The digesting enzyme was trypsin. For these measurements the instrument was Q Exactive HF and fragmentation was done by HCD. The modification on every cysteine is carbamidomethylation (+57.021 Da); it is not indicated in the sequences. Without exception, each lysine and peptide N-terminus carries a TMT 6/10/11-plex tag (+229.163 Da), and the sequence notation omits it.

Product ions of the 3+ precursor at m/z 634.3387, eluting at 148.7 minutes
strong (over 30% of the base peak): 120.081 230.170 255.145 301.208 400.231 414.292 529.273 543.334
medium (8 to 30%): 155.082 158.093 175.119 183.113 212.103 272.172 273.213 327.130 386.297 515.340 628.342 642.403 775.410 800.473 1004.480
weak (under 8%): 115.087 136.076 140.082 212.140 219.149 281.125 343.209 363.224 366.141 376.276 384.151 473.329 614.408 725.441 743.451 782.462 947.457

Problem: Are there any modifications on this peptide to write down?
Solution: No, none.

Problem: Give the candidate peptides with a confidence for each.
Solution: AIEVTGPGGDFVEGAPR [near certain]

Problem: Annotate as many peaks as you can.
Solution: 175.119 [y1] | 272.172 [y2] | 343.209 [y3] | 400.231 [y4] | 529.273 [y5] | 628.342 [y6] | 775.410 [y7] | 947.457 [y9] | 1004.480 [y10] | 301.208 [b1] | 414.292 [b2] | 543.334 [b3] | 642.403 [b4] | 743.451 [b5] | 800.473 [b6] | 158.093 [y1-NH3] | 255.145 [y2-NH3] | 725.441 [b5-H2O] | 782.462 [b6-H2O] | 273.213 [a1] | 386.297 [a2] | 515.340 [a3] | 614.408 [a4] | 155.082 [GP internal] | 212.103 [GPG internal] | 327.130 [PGGD internal] | 120.081 [Imm-F] | 230.170 [cleaved tag]

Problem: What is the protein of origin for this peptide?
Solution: CSD domain-containing protein (EMIHUDRAFT_447689, R1CJP1), residues 93 to 109.

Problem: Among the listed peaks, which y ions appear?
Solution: y1, y2, y3, y4, y5, y6, y7, y9 and y10.